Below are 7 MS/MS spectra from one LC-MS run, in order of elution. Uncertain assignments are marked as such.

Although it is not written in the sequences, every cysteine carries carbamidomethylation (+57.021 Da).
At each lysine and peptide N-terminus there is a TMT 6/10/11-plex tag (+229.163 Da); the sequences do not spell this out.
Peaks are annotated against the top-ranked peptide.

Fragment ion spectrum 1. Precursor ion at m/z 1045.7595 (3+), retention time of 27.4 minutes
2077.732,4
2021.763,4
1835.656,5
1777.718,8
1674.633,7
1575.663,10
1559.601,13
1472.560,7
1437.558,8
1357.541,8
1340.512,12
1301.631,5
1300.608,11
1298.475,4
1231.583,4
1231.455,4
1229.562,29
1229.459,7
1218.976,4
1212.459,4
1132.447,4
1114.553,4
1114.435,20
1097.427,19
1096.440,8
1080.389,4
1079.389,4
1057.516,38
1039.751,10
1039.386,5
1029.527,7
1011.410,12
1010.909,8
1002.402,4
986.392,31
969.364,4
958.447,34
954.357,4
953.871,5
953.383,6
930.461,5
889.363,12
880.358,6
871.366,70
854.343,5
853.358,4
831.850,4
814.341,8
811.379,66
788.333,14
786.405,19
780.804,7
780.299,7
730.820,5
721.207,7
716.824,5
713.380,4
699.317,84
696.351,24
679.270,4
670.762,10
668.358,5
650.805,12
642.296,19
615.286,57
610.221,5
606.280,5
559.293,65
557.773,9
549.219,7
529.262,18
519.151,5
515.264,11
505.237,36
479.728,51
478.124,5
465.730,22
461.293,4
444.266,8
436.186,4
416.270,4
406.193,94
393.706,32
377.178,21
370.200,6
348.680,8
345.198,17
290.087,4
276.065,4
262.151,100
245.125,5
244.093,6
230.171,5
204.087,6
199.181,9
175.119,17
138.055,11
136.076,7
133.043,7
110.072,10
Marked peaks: 110.072 [imm(H)], 133.043 [imm(C(cam))], 175.119 [y1], 230.171 [whole tag], 244.093 [int. DQ], 245.125 [y2-NH3], 262.151 [y2], 276.065 [int. CD], 345.198 [b1], 348.680 [b4 2+], 377.178 [y3], 406.193 [b5 2+], 416.270 [a2], 436.186 [y8 2+], 444.266 [b2], 478.124 [int. CDSD], 479.728 [b6 2+], 505.237 [y4], 529.262 [b7 2+], 549.219 [y10-NH3 2+], 557.773 [b8 2+], 559.293 [b3], 606.280 [b9-H2O 2+], 615.286 [b9 2+], 642.296 [y5], 650.805 [b10 2+], 668.358 [a4], 670.762 [y12-NH3 2+], 679.270 [y12 2+], 696.351 [b4], 699.317 [y6], 730.820 [b11 2+], 780.299 [y14 2+], 780.804 [y14 2+ isotope], 788.333 [b12 2+], 811.379 [b5], 814.341 [y7], 831.850 [b13 2+], 853.358 [y8-H2O], 854.343 [y8-NH3], 871.366 [y8], 880.358 [b14-H2O 2+], 889.363 [b14 2+], 958.447 [b6], 969.364 [y9-NH3], 986.392 [y9], 1010.909 [b16 2+], 1011.410 [b16 2+ isotope], 1029.527 [a7], 1039.751 [parent-NH3 3+], 1057.516 [b7], 1080.389 [y20-NH3 2+], 1096.440 [y10-H2O], 1097.427 [y10-NH3], 1132.447 [b18 2+], 1212.459 [y11-NH3], 1229.562 [b9], 1300.608 [b10], 1340.512 [y12-NH3], 1357.541 [y12], 1472.560 [y13], 1559.601 [y14], 1575.663 [b12], 1674.633 [y15], 1777.718 [b14], 2077.732 [y19]
Best candidate: DVDHDFVGDACDSDQDQDGDGHQDSR as its M+1 isotope, 0.99

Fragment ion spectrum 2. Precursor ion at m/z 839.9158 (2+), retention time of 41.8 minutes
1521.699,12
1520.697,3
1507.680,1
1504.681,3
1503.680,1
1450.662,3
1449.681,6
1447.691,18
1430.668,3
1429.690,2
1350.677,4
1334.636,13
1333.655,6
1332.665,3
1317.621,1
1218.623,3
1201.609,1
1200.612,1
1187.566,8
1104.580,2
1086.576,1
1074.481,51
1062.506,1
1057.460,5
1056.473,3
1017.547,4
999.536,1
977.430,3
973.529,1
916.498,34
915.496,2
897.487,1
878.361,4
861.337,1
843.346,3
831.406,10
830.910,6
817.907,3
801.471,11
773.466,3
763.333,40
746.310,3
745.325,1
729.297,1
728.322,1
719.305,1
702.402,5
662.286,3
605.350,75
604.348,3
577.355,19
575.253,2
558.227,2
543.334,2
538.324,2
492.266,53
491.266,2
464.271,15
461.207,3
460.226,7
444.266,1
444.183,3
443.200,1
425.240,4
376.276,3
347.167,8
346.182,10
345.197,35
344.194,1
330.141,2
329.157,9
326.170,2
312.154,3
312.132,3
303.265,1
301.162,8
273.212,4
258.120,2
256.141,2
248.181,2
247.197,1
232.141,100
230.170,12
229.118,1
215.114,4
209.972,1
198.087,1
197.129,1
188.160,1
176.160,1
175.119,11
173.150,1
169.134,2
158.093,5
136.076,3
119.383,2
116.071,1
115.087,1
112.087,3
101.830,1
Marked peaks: 112.087 [imm(R-NH3)], 158.093 [y1-NH3], 169.134 [int. PV-CO], 175.119 [y1], 197.129 [int. PV], 215.114 [y2-NH3], 230.170 [whole tag], 232.141 [y2], 312.154 [int. PVD], 329.157 [y3-H2O], 330.141 [y3-NH3], 345.197 [b1], 347.167 [y3], 425.240 [int. LPVD], 443.200 [y4-H2O], 444.183 [y4-NH3], 461.207 [y4], 464.271 [a2], 492.266 [b2], 558.227 [y5-NH3], 575.253 [y5], 577.355 [a3], 605.350 [b3], 662.286 [y6], 702.402 [b4], 745.325 [y7-H2O], 746.310 [y7-NH3], 763.333 [y7], 801.471 [b5], 830.910 [parent-H2O 2+], 831.406 [parent-NH3 2+], 861.337 [y8-NH3], 878.361 [y8], 916.498 [b6], 977.430 [y9], 999.536 [b7-H2O], 1017.547 [b7], 1056.473 [y10-H2O], 1057.460 [y10-NH3], 1074.481 [y10], 1086.576 [b8-H2O], 1104.580 [b8], 1187.566 [y11], 1200.612 [b9-H2O], 1201.609 [b9-H2O isotope], 1218.623 [b9], 1332.665 [b10], 1334.636 [y12], 1429.690 [b11-H2O], 1430.668 [b11-NH3], 1447.691 [b11]
Best candidate: DFLPVDTSNNN[Deamidated]GR, 0.99

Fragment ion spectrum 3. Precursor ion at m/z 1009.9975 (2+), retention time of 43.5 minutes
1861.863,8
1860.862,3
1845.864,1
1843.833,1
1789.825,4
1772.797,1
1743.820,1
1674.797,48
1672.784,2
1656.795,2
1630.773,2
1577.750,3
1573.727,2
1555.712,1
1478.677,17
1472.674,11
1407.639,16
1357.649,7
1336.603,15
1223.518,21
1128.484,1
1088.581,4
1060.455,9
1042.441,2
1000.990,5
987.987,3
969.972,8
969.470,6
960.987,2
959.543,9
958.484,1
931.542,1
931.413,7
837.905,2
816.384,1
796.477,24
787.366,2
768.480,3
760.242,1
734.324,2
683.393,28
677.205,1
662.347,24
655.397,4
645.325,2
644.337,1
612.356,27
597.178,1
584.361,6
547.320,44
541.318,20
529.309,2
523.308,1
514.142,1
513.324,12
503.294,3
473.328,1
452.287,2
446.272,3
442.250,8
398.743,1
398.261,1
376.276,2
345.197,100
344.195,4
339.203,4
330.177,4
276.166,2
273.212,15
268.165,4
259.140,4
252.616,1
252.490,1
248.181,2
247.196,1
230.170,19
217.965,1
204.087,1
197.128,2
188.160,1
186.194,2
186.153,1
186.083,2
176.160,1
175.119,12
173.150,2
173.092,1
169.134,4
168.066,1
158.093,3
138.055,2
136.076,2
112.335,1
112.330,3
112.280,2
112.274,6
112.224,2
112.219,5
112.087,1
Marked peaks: 112.087 [imm(R-NH3)], 136.076 [imm(Y)], 158.093 [y1-NH3], 169.134 [int. PV-CO], 173.092 [int. AT], 175.119 [y1], 197.128 [int. PV], 230.170 [whole tag], 259.140 [y2-NH3], 268.165 [int. PVA], 276.166 [y2], 330.177 [y3-NH3], 339.203 [int. PVAA], 345.197 [b1], 442.250 [b2], 446.272 [y4], 452.287 [int. PVAAL], 513.324 [a3], 523.308 [b3-H2O], 529.309 [y5-H2O], 541.318 [b3], 547.320 [y5], 584.361 [a4], 612.356 [b4], 644.337 [y6-H2O], 645.325 [y6-NH3], 655.397 [a5], 662.347 [y6], 683.393 [b5], 768.480 [a6], 796.477 [b6], 816.384 [y8], 837.905 [y16 2+], 931.413 [y9], 931.542 [a7], 959.543 [b7], 1000.990 [parent-H2O 2+], 1042.441 [y10-H2O], 1060.455 [y10], 1088.581 [b8], 1223.518 [y11], 1336.603 [y12], 1357.649 [b11], 1407.639 [y13], 1472.674 [b12], 1478.677 [y14], 1555.712 [b13-H2O], 1573.727 [b13], 1577.750 [y15], 1656.795 [y16-H2O], 1672.784 [b14], 1674.797 [y16], 1743.820 [b15]
Best candidate: DPVAALYEDGD[Dehydrated]DTVATR, 0.75; alternatively DPVAALYED[Dehydrated]GDDTVATR, 0.15
The doubt is over which residue is modified.

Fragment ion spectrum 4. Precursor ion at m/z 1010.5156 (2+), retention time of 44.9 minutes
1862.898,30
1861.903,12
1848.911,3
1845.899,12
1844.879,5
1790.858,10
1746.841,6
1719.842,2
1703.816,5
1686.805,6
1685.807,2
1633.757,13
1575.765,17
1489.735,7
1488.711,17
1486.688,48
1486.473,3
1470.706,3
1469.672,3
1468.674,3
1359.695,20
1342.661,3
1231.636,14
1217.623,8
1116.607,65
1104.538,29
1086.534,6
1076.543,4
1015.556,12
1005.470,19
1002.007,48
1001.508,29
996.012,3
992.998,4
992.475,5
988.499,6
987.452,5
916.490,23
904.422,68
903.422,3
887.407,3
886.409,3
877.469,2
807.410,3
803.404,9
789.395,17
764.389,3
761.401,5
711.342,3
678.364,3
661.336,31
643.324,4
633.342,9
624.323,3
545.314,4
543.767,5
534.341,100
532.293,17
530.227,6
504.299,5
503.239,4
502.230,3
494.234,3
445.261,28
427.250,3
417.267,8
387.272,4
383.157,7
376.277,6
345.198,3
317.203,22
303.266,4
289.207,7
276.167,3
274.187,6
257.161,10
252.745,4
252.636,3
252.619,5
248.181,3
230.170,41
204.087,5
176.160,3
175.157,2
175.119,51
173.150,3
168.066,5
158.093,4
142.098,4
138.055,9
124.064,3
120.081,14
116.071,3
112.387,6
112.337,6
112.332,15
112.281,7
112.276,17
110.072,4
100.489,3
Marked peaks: 120.081 [imm(F)], 158.093 [y1-NH3], 175.119 [y1], 230.170 [whole tag], 257.161 [y2-NH3], 274.187 [y2], 289.207 [a1], 317.203 [b1], 383.157 [int. LN[Ammonia-loss]GD], 387.272 [y3], 417.267 [a2], 427.250 [b2-H2O], 445.261 [b2], 504.299 [a3], 532.293 [b3], 534.341 [y4], 633.342 [a4], 643.324 [b4-H2O], 661.336 [b4], 761.401 [a5], 789.395 [b5], 803.404 [y7], 886.409 [b6-H2O], 904.422 [b6], 916.490 [y8], 987.452 [b7-H2O], 1001.508 [parent-H2O 2+], 1002.007 [parent-NH3 2+], 1005.470 [b7], 1015.556 [y9], 1076.543 [a8], 1086.534 [b8-H2O], 1104.538 [b8], 1116.607 [y10], 1217.623 [b9], 1231.636 [y11], 1342.661 [y12-NH3], 1359.695 [y12], 1468.674 [b12-H2O], 1469.672 [b12-NH3], 1486.688 [b12], 1575.765 [y14], 1633.757 [b13], 1685.807 [y15-H2O], 1686.805 [y15-NH3], 1703.816 [y15], 1746.841 [b14], 1845.899 [b15]
Best candidate: SQSEQDTVLN[Ammonia-loss]GDFIVR, 0.70; alternatively none of these, 0.30

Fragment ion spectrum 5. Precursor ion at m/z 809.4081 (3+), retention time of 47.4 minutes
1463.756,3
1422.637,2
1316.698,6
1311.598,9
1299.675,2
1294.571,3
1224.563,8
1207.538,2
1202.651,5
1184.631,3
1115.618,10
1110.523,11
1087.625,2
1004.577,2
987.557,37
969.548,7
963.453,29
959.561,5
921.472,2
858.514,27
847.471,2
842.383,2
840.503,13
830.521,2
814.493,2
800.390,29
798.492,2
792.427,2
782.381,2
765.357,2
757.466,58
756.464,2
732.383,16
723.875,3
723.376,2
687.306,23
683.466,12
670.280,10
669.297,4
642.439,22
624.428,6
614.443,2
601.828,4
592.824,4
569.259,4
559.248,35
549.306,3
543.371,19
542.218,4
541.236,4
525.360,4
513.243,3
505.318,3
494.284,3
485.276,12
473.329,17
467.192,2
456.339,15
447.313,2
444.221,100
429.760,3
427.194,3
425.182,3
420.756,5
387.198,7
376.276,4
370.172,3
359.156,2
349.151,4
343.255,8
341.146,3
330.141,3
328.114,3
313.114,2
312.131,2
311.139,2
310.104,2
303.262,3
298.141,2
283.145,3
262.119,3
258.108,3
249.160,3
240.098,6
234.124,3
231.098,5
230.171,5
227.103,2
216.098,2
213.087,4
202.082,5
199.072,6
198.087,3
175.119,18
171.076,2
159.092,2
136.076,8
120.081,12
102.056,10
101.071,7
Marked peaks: 101.071 [imm(Q)], 102.056 [imm(E)], 120.081 [imm(F)], 136.076 [imm(Y)], 175.119 [y1], 198.087 [int. QS-H2O], 202.082 [int. SN], 213.087 [int. PD], 216.098 [int. QS], 230.171 [whole tag], 231.098 [int. TE], 234.124 [int. NF-CO], 240.098 [int. EQ-H2O], 258.108 [int. EQ], 262.119 [int. NF], 283.145 [int. FY-CO], 311.139 [int. FY], 312.131 [int. QSN-H2O], 330.141 [int. QSN], 341.146 [int. TEQ-H2O], 343.255 [b1], 349.151 [int. SNF], 359.156 [int. TEQ], 370.172 [y3-NH3], 387.198 [y3], 425.182 [int. NFY], 427.194 [y4-NH3], 444.221 [y4], 456.339 [b2], 525.360 [b3-H2O], 541.236 [y5-H2O], 542.218 [y5-NH3], 543.371 [b3], 559.248 [y5], 614.443 [a4], 624.428 [b4-H2O], 642.439 [b4], 669.297 [y6-H2O], 670.280 [y6-NH3], 687.306 [y6], 757.466 [b5], 782.381 [y7-H2O], 800.390 [y7], 830.521 [a6], 840.503 [b6-H2O], 858.514 [b6], 959.561 [a7], 963.453 [y8], 969.548 [b7-H2O], 987.557 [b7], 1087.625 [a8], 1110.523 [y9], 1115.618 [b8], 1184.631 [b9-H2O], 1202.651 [b9], 1207.538 [y10-NH3], 1224.563 [y10], 1294.571 [y11-NH3], 1299.675 [b10-NH3], 1311.598 [y11], 1316.698 [b10], 1422.637 [y12-NH3], 1463.756 [b11]
Best candidate: LISVDTEQSNFYLQN[Deamidated]GPDR, 0.99

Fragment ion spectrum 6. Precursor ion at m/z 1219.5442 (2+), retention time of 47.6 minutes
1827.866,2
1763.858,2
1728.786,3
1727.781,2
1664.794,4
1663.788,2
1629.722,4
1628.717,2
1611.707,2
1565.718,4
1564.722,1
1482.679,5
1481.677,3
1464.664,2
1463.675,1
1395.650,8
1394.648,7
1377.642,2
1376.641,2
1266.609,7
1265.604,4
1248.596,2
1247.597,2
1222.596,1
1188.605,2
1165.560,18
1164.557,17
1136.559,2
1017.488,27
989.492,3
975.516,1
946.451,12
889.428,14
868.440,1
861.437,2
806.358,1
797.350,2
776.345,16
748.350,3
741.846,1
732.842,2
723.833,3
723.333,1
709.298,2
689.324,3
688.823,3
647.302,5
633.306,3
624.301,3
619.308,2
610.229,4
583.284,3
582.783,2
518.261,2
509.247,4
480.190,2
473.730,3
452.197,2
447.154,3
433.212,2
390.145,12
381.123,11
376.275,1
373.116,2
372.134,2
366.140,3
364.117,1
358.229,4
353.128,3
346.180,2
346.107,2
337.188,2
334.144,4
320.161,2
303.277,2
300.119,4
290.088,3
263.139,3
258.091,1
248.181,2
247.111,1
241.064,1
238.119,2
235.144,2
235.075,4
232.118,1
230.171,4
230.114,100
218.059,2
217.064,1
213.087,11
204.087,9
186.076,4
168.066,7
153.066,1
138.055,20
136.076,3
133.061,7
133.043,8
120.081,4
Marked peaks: 120.081 [imm(F)], 133.043 [imm(C(cam))], 133.061 [y1], 136.076 [imm(Y)], 213.087 [y2-NH3], 217.064 [int. SM[Oxidation]-H2O], 218.059 [int. GC], 230.114 [y2], 230.171 [whole tag], 235.075 [int. SM[Oxidation]], 235.144 [int. VY-CO], 247.111 [int. M[Oxidation]V], 258.091 [int. CP], 263.139 [int. VY], 320.161 [int. AFT], 334.144 [int. SM[Oxidation]V], 346.107 [int. ESM[Oxidation]-H2O], 346.180 [int. M[Oxidation]VV], 358.229 [b1], 364.117 [int. ESM[Oxidation]], 372.134 [y3-H2O], 373.116 [y3-NH3], 381.123 [int. YGC], 390.145 [y3], 433.212 [int. SM[Oxidation]VV], 480.190 [int. VYGC], 509.247 [int. M[Oxidation]VVY], 518.261 [b2], 610.229 [y5], 619.308 [a3], 647.302 [b3], 709.298 [y6], 748.350 [a4], 776.345 [b4], 861.437 [a5], 889.428 [b5], 946.451 [b6], 989.492 [a7], 1017.488 [b7], 1136.559 [a8], 1164.557 [b8], 1165.560 [b8 isotope], 1247.597 [b9-H2O], 1248.596 [b9-H2O isotope], 1265.604 [b9], 1266.609 [b9 isotope], 1376.641 [b10-H2O], 1377.642 [b10-H2O isotope], 1394.648 [b10], 1395.650 [b10 isotope], 1463.675 [b11-H2O], 1464.664 [b11-NH3], 1481.677 [b11], 1482.679 [b11 isotope], 1564.722 [b12-CH4SO], 1565.718 [b12-CH4SO isotope], 1628.717 [b12], 1629.722 [b12 isotope], 1663.788 [b13-CH4SO], 1664.794 [b13-CH4SO isotope], 1727.781 [b13], 1728.786 [b13 isotope]
Best candidate: QCEELGAFTESM[Oxidation]VVYGCPN as its M+2 isotope, 0.99

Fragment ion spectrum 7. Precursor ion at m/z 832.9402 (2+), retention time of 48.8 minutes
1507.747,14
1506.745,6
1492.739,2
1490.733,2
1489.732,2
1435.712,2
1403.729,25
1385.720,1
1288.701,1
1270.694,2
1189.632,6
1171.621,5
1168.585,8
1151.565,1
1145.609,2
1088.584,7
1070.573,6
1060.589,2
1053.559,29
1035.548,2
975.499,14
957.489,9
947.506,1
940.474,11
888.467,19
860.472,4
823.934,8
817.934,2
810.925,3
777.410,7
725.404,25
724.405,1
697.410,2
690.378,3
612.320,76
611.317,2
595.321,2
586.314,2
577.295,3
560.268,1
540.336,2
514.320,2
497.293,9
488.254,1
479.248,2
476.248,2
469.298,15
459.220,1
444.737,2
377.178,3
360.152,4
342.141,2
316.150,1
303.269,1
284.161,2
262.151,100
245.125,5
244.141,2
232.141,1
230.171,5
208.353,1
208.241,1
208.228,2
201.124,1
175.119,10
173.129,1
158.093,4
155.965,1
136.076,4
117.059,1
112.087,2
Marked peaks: 112.087 [imm(R-NH3)], 136.076 [imm(Y)], 158.093 [y1-NH3], 173.129 [int. SL-CO], 175.119 [y1], 201.124 [int. SL], 230.171 [whole tag], 244.141 [y2-H2O], 245.125 [y2-NH3], 262.151 [y2], 316.150 [int. TVD], 360.152 [y3-NH3], 377.178 [y3], 459.220 [y4-NH3], 469.298 [a3], 476.248 [y4], 497.293 [b3], 560.268 [y5-NH3], 577.295 [y5], 612.320 [b4], 690.378 [y6], 697.410 [a5], 725.404 [b5], 777.410 [y7], 823.934 [parent-H2O 2+], 860.472 [a6], 888.467 [b6], 940.474 [y8], 947.506 [a7], 957.489 [b7-H2O], 975.499 [b7], 1035.548 [y9-H2O], 1053.559 [y9], 1060.589 [a8], 1070.573 [b8-H2O], 1088.584 [b8], 1151.565 [y10-NH3], 1168.585 [y10], 1171.621 [b9-H2O], 1189.632 [b9], 1270.694 [b10-H2O], 1288.701 [b10], 1385.720 [b11-H2O], 1403.729 [b11]
Best candidate: N[Ammonia-loss]GIDIYSLTVDSR, 0.70; alternatively none of these, 0.30

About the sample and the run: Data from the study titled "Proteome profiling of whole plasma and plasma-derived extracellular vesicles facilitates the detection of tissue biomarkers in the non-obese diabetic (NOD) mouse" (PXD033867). Species of origin: Mus musculus. Recorded for this sample: strain: NOD; fraction: HiRIEF fraction 01. Proteins were cut into peptides with trypsin. Acquisition details: instrument Q Exactive HF, fragmentation HCD.